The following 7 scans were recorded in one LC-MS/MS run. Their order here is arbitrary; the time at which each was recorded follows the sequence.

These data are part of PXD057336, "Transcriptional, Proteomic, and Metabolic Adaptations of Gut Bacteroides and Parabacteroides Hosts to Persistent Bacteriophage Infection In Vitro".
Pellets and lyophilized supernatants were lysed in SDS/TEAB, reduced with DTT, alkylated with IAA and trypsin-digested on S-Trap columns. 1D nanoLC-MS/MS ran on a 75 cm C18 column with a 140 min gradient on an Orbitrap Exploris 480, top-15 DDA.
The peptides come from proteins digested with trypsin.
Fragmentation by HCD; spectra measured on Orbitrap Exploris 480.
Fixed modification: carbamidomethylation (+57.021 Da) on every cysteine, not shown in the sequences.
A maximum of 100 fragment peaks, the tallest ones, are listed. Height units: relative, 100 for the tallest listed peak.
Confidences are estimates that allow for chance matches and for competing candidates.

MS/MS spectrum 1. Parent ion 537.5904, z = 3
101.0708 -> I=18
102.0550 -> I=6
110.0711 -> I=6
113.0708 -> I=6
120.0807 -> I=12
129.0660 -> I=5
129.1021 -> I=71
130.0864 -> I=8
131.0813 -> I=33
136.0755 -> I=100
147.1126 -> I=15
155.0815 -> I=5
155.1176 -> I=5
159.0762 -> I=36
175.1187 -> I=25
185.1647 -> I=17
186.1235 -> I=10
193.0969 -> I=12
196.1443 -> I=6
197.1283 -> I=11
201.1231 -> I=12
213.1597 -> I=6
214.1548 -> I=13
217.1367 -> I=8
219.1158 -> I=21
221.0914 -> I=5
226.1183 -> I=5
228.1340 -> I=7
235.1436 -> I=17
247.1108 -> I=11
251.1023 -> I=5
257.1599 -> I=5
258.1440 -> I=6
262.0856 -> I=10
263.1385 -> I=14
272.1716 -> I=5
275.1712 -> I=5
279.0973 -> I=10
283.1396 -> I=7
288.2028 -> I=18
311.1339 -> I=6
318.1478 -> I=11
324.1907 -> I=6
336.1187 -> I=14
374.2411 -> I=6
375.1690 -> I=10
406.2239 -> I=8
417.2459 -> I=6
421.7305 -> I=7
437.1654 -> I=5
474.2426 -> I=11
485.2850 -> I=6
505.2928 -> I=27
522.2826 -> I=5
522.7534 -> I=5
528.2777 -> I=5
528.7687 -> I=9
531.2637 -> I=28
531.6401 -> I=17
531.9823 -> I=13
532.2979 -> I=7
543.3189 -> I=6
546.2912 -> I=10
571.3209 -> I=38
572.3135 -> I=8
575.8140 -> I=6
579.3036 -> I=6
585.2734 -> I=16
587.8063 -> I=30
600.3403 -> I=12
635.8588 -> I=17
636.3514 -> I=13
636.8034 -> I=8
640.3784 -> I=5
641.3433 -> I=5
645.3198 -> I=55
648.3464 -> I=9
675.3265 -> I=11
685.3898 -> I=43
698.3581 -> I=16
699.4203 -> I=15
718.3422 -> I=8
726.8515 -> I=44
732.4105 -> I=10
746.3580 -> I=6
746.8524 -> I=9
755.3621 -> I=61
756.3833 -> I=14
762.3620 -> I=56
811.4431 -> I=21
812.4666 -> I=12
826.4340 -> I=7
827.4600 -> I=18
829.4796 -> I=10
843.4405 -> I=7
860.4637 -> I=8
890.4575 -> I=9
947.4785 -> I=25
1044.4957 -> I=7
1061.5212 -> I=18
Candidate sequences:
1) TGYDLNGKSEEEIR (confidence 0.90)
Peak labels:
- 102.0550: imm(E)
- 131.0813: a2
- 136.0755: imm(Y)
- 159.0762: b2
- 175.1187: y1
- 186.1235: internal GK
- 193.0969: internal GY-CO
- 221.0914: internal GY
- 228.1340: internal LN
- 251.1023: internal YD-CO
- 279.0973: internal YD
- 288.2028: y2
- 336.1187: internal GYD
- 417.2459: y3
- 437.1654: b4
- 474.2426: y8²⁺
- 522.7534: y9-NH3²⁺
- 528.2777: y4-H2O
- 531.2637: y9²⁺
- 546.2912: y4
- 587.8063: y10²⁺
- 636.8034: y11-NH3²⁺
- 645.3198: y11²⁺
- 675.3265: y5
- 718.3422: y12-NH3²⁺
- 726.8515: y12²⁺
- 746.3580: y13-H2O²⁺
- 746.8524: y13-NH3²⁺
- 755.3621: y13²⁺
- 762.3620: y6
- 890.4575: y7
- 947.4785: y8
- 1044.4957: y9-NH3
- 1061.5212: y9
Elution time: 44.4 minutes

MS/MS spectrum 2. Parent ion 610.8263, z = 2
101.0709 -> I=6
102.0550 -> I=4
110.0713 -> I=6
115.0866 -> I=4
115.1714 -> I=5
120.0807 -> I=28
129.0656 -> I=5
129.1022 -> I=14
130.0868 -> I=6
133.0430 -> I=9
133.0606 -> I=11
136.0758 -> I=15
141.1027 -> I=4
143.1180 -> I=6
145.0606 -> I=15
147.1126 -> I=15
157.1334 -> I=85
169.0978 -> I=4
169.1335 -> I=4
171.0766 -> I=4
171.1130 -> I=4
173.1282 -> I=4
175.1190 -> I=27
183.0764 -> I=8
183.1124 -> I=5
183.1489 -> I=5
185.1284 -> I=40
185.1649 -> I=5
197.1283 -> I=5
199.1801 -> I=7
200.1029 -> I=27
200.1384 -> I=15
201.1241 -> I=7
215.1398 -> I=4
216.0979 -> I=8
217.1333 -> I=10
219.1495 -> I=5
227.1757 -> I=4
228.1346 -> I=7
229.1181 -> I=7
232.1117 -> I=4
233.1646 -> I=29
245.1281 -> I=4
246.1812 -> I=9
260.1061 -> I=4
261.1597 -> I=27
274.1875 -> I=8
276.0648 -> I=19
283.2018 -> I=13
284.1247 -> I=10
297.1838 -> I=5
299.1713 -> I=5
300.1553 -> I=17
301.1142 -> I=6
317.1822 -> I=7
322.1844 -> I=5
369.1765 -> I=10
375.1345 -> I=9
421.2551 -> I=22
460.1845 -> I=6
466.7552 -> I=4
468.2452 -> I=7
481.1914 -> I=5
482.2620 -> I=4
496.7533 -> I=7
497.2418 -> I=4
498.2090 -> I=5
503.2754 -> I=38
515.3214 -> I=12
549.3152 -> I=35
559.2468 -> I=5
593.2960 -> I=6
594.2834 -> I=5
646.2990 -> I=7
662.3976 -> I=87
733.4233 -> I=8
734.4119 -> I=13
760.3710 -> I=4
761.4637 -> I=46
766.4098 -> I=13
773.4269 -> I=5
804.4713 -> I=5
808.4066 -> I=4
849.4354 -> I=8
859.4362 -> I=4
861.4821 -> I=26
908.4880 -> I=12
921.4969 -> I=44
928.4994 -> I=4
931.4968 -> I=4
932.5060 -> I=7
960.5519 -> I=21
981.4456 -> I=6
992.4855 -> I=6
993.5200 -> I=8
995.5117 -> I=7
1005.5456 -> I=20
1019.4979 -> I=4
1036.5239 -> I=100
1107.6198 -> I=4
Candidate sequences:
1) ALDCVLQFVR (confidence 0.99)
Peak labels:
- 101.0709: imm(Q)
- 120.0807: imm(F)
- 133.0430: imm(C(cam))
- 157.1334: a2
- 175.1190: y1
- 185.1284: b2
- 201.1241: internal LD-CO
- 229.1181: internal LD
- 232.1117: internal CV-CO
- 260.1061: internal CV
- 274.1875: y2
- 276.0648: internal DC
- 300.1553: b3
- 375.1345: internal DCV
- 421.2551: y3
- 460.1845: b4
- 549.3152: y4
- 662.3976: y5
- 761.4637: y6
- 921.4969: y7
- 1019.4979: y8-NH3
- 1036.5239: y8
Probable second peptide in the scan: IFVGAAFPATVK/2 at m/z 610.86, with y1 147.1126, y2 246.1812, b2 261.1597, y5 515.3214, y7 733.4233, y9 861.4821, y10 960.5519, y11 1107.6198
Elution time: 88.0 minutes

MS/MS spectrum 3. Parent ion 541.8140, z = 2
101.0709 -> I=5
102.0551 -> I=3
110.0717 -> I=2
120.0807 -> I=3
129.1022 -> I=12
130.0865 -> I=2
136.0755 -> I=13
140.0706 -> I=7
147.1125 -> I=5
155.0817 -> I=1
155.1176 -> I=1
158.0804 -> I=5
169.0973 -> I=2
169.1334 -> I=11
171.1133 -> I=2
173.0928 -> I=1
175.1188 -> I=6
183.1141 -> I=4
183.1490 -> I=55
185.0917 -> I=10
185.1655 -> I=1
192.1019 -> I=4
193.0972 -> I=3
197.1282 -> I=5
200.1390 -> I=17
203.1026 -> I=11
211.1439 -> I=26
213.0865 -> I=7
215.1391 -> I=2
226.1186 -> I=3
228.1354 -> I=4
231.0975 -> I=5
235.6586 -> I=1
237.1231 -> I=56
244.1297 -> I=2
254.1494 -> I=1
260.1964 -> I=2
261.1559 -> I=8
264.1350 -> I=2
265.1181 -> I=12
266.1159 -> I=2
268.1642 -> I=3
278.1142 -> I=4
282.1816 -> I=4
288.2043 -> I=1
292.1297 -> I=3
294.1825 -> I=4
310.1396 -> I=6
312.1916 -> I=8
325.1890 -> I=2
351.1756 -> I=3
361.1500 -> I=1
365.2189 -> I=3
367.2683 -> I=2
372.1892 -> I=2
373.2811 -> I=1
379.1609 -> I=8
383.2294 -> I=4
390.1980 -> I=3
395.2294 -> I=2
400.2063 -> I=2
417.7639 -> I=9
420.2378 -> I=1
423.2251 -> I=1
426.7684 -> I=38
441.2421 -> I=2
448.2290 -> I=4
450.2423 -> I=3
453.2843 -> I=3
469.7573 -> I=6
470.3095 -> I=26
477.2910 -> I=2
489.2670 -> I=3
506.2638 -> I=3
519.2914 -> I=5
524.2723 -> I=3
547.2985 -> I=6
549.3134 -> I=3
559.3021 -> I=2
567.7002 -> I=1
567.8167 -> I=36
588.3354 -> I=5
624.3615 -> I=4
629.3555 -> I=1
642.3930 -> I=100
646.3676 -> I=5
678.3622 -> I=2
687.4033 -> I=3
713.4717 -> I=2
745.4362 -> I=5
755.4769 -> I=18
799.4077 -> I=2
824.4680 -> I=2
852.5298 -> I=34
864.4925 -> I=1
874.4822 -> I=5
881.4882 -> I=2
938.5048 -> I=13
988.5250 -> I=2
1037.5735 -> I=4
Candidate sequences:
1) ETPITAPVVR (confidence 0.99)
Peak labels:
- 102.0551: a1
- 175.1188: y1
- 203.1026: a2
- 213.0865: b2-H2O
- 231.0975: b2
- 268.1642: internal APV
- 294.1825: internal TPI-H2O
- 310.1396: b3-H2O
- 312.1916: internal TPI
- 383.2294: internal PITA
- 417.7639: y8-H2O²⁺
- 423.2251: b4-H2O
- 426.7684: y8²⁺
- 453.2843: y4-NH3
- 470.3095: y4
- 477.2910: y9²⁺
- 524.2723: b5-H2O
- 642.3930: y6
- 755.4769: y7
- 852.5298: y8
Probable second peptide in the scan: TYNLPVGGHVVVENK/3 at m/z 542.63, with y1 147.1125, y2 261.1559, b2 265.1181, b3 379.1609, y3 390.1980, y4 489.2670, y5 588.3354, y6 687.4033, y8 881.4882, y9 938.5048, y10 1037.5735
Elution time: 55.9 minutes

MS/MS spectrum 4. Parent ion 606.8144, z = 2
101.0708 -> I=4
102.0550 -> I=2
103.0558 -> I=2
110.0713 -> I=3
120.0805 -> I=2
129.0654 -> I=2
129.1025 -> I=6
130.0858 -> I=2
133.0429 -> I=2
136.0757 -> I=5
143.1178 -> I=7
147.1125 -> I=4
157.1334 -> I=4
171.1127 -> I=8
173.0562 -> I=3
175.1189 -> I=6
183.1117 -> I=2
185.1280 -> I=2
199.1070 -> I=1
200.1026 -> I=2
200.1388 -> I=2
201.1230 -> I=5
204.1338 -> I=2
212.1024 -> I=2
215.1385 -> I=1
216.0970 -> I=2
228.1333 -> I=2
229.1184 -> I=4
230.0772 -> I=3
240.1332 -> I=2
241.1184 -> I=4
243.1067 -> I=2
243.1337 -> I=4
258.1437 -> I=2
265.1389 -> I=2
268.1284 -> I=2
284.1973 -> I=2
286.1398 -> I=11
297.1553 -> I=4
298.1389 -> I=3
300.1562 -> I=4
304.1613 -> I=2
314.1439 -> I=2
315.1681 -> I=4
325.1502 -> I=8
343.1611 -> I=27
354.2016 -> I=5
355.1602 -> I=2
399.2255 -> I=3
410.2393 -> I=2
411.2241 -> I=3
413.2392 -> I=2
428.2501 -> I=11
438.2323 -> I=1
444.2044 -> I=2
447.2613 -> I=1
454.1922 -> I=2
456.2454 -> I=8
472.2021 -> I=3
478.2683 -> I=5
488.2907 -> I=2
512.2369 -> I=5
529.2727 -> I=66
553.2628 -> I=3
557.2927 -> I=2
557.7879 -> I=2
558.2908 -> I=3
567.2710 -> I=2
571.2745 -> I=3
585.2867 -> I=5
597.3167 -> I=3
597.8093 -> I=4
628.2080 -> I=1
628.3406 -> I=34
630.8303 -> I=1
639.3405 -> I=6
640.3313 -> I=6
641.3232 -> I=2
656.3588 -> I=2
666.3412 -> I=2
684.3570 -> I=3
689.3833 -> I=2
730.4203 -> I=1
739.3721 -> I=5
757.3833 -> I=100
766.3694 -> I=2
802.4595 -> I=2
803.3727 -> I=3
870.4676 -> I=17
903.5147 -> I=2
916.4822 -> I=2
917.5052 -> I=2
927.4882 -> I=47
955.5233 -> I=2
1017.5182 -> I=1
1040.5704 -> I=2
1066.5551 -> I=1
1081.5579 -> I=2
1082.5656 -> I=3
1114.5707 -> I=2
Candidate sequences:
1) GDLGIEVPQER (confidence 0.99)
Peak labels:
- 101.0708: imm(Q)
- 102.0550: imm(E)
- 143.1178: internal LG-CO
- 171.1127: internal LG
- 173.0562: b2
- 175.1189: y1
- 201.1230: internal DL-CO
- 215.1385: internal IE-CO
- 229.1184: internal DL
- 243.1337: internal IE
- 258.1437: a3
- 268.1284: b3-H2O
- 284.1973: internal LGI
- 286.1398: b3
- 300.1562: internal GIE
- 304.1613: y2
- 315.1681: a4
- 325.1502: b4-H2O
- 343.1611: b4
- 355.1602: internal PQE
- 399.2255: internal DLGI
- 413.2392: internal LGIE
- 428.2501: a5
- 438.2323: b5-H2O
- 456.2454: b5
- 529.2727: y4
- 557.2927: a6
- 585.2867: b6
- 597.8093: precursor-H2O²⁺
- 628.3406: y5
- 656.3588: a7
- 666.3412: b7-H2O
- 684.3570: b7
- 739.3721: y6-H2O
- 757.3833: y6
- 870.4676: y7
- 927.4882: y8
- 1040.5704: y9
Elution time: 62.2 minutes

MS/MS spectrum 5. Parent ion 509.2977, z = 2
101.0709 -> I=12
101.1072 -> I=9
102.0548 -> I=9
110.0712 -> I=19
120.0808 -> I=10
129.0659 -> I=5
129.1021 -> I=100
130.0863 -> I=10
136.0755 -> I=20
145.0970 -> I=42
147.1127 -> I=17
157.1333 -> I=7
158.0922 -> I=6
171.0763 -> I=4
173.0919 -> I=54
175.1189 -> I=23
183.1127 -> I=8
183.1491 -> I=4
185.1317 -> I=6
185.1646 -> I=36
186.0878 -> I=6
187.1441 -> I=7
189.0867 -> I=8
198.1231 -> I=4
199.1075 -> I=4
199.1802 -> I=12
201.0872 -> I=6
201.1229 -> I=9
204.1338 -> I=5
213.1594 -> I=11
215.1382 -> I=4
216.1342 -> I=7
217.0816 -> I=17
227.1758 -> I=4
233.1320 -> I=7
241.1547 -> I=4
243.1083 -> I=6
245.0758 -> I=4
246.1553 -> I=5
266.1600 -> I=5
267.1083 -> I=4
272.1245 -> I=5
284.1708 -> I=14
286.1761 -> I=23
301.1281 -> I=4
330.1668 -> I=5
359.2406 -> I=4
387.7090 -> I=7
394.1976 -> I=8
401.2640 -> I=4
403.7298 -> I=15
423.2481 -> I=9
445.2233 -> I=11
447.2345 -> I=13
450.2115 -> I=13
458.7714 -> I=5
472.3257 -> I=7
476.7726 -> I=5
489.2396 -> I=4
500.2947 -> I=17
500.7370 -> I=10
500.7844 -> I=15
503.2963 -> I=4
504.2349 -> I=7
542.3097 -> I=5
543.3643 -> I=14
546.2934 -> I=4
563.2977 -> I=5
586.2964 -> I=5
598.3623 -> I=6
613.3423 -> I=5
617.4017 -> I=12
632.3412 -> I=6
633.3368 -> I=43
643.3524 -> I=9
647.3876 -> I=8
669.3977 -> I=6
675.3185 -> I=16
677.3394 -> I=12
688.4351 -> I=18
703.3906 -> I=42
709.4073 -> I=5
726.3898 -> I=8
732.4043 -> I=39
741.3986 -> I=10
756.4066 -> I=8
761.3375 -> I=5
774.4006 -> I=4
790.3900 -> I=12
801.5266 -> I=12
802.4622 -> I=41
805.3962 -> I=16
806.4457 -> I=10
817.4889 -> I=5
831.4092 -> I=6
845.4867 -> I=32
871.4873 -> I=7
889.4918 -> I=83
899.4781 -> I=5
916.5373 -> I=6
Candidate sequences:
1) KSVCAILAR (confidence 0.99)
Peak labels:
- 101.1072: a1
- 158.0922: y1-NH3
- 175.1189: y1
- 198.1231: b2-H2O
- 199.1075: b2-NH3
- 216.1342: b2
- 246.1553: y2
- 359.2406: y3
- 472.3257: y4
- 500.2947: precursor-H2O²⁺
- 500.7844: precursor-NH3²⁺
- 543.3643: y5
- 703.3906: y6
- 802.4622: y7
- 871.4873: y8-H2O
- 889.4918: y8
Probable second peptide in the scan: TALVSVYHK/2 at m/z 509.29, with y1 147.1127, b2 173.0919, y2 284.1708, b3 286.1761, y3 447.2345, y5 633.3368, y6 732.4043, y7 845.4867
Elution time: 43.4 minutes

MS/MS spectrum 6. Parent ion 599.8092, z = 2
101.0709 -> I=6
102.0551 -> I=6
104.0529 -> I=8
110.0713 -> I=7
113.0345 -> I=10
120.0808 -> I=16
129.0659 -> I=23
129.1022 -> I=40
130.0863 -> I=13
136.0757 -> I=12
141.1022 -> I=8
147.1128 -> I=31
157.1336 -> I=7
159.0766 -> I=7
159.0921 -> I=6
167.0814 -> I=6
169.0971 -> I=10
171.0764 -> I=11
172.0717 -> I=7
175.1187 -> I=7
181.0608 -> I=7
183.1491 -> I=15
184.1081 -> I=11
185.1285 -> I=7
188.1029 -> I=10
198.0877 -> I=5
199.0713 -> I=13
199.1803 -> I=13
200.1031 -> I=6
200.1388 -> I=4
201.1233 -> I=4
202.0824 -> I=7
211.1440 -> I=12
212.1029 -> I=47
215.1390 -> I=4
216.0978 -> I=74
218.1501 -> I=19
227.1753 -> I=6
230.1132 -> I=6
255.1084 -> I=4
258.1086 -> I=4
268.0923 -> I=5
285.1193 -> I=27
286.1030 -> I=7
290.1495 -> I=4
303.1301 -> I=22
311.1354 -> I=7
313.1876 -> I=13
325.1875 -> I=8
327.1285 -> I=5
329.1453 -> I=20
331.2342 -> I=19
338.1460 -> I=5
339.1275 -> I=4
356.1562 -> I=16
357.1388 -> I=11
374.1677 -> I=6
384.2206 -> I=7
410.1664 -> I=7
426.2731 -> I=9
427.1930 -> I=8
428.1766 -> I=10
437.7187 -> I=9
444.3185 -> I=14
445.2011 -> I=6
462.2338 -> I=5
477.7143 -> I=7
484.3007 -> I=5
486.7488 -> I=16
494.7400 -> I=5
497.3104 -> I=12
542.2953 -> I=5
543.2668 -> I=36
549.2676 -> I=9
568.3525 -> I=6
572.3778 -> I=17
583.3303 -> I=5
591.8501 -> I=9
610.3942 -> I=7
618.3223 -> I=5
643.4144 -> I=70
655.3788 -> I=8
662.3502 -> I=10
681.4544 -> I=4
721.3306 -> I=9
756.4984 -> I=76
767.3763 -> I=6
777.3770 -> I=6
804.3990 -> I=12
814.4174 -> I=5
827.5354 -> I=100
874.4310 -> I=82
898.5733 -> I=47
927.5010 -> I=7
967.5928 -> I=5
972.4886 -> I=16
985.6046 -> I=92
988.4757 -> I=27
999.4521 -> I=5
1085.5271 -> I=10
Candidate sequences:
1) LPNPDLSWEK (confidence 0.99)
Peak labels:
- 102.0551: imm(E)
- 129.1022: y1-H2O
- 130.0863: y1-NH3
- 147.1128: y1
- 159.0921: imm(W)
- 183.1491: a2
- 211.1440: b2
- 325.1875: b3
- 437.7187: y7²⁺
- 462.2338: y3
- 494.7400: y8²⁺
- 543.2668: y9²⁺
- 549.2676: y4
- 662.3502: y5
- 777.3770: y6
- 874.4310: y7
- 988.4757: y8
- 1085.5271: y9
Elution time: 68.2 minutes

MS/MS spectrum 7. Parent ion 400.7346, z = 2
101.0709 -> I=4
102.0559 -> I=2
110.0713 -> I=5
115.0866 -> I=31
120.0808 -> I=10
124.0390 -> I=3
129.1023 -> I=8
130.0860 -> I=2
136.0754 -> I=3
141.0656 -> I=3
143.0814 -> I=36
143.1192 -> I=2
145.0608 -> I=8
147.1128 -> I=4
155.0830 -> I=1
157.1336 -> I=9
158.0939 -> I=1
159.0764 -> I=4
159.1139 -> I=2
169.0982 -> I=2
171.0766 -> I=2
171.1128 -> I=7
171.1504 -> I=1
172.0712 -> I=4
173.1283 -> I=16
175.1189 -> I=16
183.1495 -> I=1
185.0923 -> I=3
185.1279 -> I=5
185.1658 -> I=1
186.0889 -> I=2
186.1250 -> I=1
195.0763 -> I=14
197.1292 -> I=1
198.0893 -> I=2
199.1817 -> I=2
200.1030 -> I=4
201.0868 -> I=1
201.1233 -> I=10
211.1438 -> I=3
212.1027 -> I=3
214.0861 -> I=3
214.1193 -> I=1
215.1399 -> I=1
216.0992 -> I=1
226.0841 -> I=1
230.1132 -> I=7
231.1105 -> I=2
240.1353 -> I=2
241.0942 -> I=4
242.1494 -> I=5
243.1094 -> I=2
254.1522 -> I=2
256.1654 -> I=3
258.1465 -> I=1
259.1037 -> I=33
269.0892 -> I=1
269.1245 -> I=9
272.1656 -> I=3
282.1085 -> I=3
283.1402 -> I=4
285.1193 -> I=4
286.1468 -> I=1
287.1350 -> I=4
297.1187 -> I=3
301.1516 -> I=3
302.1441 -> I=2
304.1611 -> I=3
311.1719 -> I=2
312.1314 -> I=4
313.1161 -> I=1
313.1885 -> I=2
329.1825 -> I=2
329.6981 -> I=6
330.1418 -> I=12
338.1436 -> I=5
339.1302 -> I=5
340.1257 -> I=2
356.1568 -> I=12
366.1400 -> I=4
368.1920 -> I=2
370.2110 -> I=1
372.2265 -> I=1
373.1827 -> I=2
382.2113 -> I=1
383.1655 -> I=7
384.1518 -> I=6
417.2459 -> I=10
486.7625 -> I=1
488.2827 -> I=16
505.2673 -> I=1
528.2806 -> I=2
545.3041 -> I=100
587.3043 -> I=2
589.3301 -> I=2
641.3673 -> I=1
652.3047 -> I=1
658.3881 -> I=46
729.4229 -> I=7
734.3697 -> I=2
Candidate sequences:
1) AALGALER (confidence 0.99)
Peak labels:
- 102.0559: imm(E)
- 115.0866: a2
- 143.0814: b2
- 143.1192: internal LG-CO
- 157.1336: internal AL-CO
- 158.0939: y1-NH3
- 171.1128: internal LG
- 175.1189: y1
- 185.1279: internal AL
- 242.1494: internal ALG
- 256.1654: b3
- 287.1350: y2-NH3
- 304.1611: y2
- 313.1885: b4
- 329.6981: y6²⁺
- 417.2459: y3
- 488.2827: y4
- 528.2806: y5-NH3
- 545.3041: y5
- 641.3673: y6-NH3
- 658.3881: y6
- 729.4229: y7
Elution time: 45.8 minutes